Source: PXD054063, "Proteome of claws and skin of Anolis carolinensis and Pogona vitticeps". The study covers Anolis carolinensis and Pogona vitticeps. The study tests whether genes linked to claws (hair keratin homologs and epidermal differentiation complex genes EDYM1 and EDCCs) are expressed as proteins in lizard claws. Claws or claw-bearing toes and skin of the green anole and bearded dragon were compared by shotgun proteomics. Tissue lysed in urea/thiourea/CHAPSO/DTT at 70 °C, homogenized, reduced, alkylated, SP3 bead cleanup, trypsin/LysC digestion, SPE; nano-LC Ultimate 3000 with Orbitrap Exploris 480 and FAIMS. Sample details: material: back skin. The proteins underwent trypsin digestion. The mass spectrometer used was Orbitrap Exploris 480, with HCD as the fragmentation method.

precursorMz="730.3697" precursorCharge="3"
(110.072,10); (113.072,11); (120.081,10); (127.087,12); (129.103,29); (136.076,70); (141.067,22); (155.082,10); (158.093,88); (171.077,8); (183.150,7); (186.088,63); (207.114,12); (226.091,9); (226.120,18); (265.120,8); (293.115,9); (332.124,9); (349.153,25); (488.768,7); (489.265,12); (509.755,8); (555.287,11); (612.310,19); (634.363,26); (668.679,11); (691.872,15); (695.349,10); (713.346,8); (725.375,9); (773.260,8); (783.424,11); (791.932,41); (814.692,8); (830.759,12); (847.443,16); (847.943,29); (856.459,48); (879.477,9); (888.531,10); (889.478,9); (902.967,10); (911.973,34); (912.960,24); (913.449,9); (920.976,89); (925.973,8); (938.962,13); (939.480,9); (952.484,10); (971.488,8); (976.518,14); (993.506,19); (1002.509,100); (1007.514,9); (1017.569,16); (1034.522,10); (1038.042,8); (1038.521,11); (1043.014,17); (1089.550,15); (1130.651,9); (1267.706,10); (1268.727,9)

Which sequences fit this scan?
{"NAYEESLDHLETLKRENK": 0.99}

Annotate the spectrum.
110.07: immonium H
129.10: y_1-H2O
136.08: immonium Y
158.09: a_2
186.09: b_2
265.12: YE-CO internal
293.12: YE internal
332.12: b_3-NH3
349.15: b_3
634.36: y_10^2+
668.68: y_16^3+
691.87: y_11^2+
783.42: y_13-NH3^2+
791.93: y_13^2+
847.44: y_14-H2O^2+
847.94: y_14-NH3^2+
856.46: y_14^2+
888.53: y_7
911.97: y_15-H2O^2+
920.98: y_15^2+
993.51: y_16-H2O^2+
1002.51: y_16^2+
1017.57: y_8
1038.04: y_17^2+
1130.65: y_9
1267.71: y_10